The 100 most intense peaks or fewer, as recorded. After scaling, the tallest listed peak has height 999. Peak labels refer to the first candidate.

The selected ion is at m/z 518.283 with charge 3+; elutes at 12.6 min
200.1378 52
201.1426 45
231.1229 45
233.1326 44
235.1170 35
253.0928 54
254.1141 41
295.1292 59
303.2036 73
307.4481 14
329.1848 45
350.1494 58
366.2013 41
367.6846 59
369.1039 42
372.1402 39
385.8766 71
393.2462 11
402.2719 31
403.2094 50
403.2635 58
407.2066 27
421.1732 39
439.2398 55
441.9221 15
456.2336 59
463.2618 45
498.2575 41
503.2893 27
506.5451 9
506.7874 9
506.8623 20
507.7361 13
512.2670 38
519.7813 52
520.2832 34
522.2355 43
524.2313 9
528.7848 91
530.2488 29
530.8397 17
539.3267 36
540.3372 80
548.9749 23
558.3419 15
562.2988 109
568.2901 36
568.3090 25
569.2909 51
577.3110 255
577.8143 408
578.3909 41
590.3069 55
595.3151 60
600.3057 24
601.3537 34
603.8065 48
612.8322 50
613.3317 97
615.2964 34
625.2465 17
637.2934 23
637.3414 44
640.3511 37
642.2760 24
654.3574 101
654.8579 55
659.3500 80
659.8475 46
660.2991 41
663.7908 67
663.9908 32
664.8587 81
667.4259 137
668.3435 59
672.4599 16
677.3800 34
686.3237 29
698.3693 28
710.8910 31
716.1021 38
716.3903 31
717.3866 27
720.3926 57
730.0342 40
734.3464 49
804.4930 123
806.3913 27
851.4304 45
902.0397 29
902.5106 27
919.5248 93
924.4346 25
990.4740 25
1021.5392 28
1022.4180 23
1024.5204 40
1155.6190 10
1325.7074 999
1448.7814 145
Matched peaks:
303.2036: y3 +VGK
402.2719: y4 +V
539.3267: y5 +H
667.4259: y6 +K
804.4930: y7 +H
919.5248: y8 +D
528.7848: y9++ +H
577.3110: y10++ +P
612.8322: y11++ +A
1325.7074: y12 +T
329.1848: b3 +NIT
568.3090: y10-H2O++
654.3574: y12-H2O++
710.8910: y13-H2O++
200.1378: a2
350.1494: internal PHD
407.2066: internal TAPH
615.2964: internal PHDHK
654.8579: y12-H2O++ iso1
Candidate: NITAPHDHKHVVGK
Assignment confidence: 0.99
Also possible: -
Matched intensity: 39% | Bond coverage: 10 of 13 | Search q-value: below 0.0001 | Species: Flavobacterium johnsoniae | Order taken from the database: N1-I2, V12-K14

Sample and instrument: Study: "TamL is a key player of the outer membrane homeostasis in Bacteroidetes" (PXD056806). In terms of species, the sample is from Flavobacterium johnsoniae. The sample: medium: CYE medium. Enzyme used for proteolysis: trypsin. Measurements were performed with timsTOF Pro as the instrument.